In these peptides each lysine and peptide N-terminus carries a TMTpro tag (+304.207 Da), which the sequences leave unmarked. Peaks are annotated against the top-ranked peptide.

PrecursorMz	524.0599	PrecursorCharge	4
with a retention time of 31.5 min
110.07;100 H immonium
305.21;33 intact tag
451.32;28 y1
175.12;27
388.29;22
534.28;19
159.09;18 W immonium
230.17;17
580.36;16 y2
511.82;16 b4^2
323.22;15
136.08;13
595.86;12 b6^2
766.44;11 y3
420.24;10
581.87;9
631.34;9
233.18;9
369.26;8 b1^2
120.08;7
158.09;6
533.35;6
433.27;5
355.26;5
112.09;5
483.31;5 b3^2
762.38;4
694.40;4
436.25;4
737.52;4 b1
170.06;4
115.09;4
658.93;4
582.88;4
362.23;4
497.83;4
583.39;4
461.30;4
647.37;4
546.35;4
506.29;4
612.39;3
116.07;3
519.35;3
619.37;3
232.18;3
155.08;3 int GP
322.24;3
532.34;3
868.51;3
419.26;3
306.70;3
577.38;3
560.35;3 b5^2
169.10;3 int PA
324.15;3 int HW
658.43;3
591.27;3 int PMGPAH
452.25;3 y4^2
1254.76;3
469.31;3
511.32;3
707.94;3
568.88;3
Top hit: KPMGPAHWEK
P(correct): 99%
Runners-up: none close
Modifications: only the fixed ones
Elemental formula: C78[13C]21H156N18[15N]6O22S
Monoisotopic mass: 2092.2073 Da
Matched intensity: 48%
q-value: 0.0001
Taxon: Homo sapiens
Neutral mass: 2092.210 Da

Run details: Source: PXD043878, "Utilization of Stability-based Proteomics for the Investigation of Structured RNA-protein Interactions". The biological source of the sample is Homo sapiens. The sample: strain: LNCaP; material: nuclear lysate. For digestion, trypsin was used. Mass spectrometer Orbitrap Exploris 480, fragmentation HCD.